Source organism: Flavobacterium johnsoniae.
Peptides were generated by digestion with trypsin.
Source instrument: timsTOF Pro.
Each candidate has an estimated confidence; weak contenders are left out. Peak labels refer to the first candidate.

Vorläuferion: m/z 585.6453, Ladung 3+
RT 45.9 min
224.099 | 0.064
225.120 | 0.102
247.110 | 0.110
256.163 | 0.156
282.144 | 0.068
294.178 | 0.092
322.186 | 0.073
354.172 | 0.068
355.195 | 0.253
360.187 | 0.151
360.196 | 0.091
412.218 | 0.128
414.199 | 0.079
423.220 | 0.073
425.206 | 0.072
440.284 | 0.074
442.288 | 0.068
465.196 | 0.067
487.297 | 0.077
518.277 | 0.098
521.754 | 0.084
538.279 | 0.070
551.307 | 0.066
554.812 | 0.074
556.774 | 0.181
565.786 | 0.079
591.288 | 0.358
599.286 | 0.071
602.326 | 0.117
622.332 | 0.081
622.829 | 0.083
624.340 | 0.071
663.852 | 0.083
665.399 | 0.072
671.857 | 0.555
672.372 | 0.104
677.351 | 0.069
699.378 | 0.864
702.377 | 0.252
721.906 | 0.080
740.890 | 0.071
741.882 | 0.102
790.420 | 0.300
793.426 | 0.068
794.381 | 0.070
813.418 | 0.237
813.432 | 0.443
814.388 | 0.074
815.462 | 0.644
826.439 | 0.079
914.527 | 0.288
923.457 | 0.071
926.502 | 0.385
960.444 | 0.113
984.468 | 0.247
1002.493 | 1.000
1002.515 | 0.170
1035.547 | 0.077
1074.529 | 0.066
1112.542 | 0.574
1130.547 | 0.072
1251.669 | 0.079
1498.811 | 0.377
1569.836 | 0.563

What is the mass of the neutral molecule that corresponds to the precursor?
Taking the proton mass 1.00728 off the m/z and then multiplying by 3 gives 1753.914 Da.

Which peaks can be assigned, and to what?
* 322.19 = y2 +FR
* 591.29 = y5 +PGD
* 360.20 = y6^2 +K
* 790.42 = y7 +A
* 1002.49 = y9 +PN[+0.9840]
* 1130.55 = y10 +Q
* 565.79 = y10^2
* 622.33 = y11^2 +I
* 671.86 = y12^2 +V
* 1498.81 = y14 +GV
* 1569.84 = y15 +A
* 1112.54 = y10-H2O
* 556.77 = y10-H2O^2
* 740.89 = y14-H2O^2
* 622.83 = b13-NH3^2
* 256.16 = int. GVV
* 412.22 = int. PN[+0.9840]AK
* 440.28 = int. VVIQ

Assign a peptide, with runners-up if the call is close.
* NAAGVVIQPN[+0.9840]AKPGDFR | 98%

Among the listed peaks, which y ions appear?
y2, y5, y6, y7, y9, y10, y11, y12, y14 and y15.

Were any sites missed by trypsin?
None.